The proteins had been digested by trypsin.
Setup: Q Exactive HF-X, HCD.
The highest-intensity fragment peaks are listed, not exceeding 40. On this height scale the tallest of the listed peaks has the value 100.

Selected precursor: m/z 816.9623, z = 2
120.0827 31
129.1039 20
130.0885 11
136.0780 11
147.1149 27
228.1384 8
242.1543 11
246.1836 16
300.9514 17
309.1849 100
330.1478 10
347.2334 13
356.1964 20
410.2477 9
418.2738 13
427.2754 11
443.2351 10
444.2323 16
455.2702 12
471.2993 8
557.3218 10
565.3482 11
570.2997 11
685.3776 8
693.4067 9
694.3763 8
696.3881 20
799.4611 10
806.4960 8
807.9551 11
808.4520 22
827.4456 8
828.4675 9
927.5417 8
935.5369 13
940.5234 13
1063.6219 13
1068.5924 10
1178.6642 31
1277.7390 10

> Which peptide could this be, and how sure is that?
AGINVDKEIQFATVK [99%]

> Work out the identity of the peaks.
y1 = 147.1149, y2 = 246.1836, y3 = 347.2334, y4 = 418.2738, y5 = 565.3482, y6 = 693.4067, y7 = 806.4960, y8 = 935.5369, y9 = 1063.6219, y10 = 1178.6642, y11 = 1277.7390, y12²⁺ = 696.3881, b3 = 242.1543, b4 = 356.1964, b5 = 455.2702, b6 = 570.2997, b8 = 827.4456, b9 = 940.5234, b10 = 1068.5924, b13²⁺ = 694.3763, y1-H2O = 129.1039, y1-NH3 = 130.0885, b13-H2O²⁺ = 685.3776, a5 = 427.2754, parent-H2O²⁺ = 807.9551, parent-NH3²⁺ = 808.4520, IN internal = 228.1384, imm(F) = 120.0827

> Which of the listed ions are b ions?
b3, b4, b5, b6, b8, b9, b10 and b13.

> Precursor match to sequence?
Error +13.3 ppm vs. calculated m/z 816.9514.